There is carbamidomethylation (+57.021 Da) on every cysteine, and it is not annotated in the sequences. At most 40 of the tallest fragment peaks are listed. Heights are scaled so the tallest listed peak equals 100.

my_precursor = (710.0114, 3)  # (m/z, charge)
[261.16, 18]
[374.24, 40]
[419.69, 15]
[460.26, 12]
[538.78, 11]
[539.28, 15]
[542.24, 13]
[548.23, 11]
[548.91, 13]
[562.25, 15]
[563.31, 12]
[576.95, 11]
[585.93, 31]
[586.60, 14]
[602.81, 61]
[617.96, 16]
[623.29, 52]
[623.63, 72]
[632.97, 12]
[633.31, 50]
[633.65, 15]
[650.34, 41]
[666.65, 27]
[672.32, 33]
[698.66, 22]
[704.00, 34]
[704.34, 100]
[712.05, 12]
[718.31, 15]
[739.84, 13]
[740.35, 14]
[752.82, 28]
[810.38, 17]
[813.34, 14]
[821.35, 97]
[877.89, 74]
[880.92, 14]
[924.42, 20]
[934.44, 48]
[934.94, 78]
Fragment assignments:
- 563.31: y5
- 650.34: y6 +S
- 810.38: y7 +C
- 924.42: y8 +N
- 752.82: y13++
- 821.35: y14++ +H
- 877.89: y15++ +L
- 934.44: y16++ +I
- 623.29: y16+++
- 672.32: y17+++ +F
- 261.16: b2 +LF
- 374.24: b3 +I
- 538.78: b9++
- 602.81: b10++ +Q
- 739.84: b12++ +NC
- 704.00: precursor-H2O+++
- 704.34: precursor-NH3+++
- 623.63: y16+++ isotope
- 740.35: b12++ isotope
- 934.94: y16++ isotope
Best candidate: LFILHADHEQNCSTSTVR
P(correct): 0.99
Other candidates: n/a
PTMs: only the fixed ones | Molecular formula: C90H142N28O30S | Matched intensity: 71% | Measured neutral mass: 2127.012 Da | Residues the ladder does not order: A6-E9, T14-R18

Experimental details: The specimen is from Flavobacterium sp. F52. Conditions of this sample: material: whole cells; medium: minimal A medium with glucose. Protease: trypsin. Measured on Orbitrap Fusion.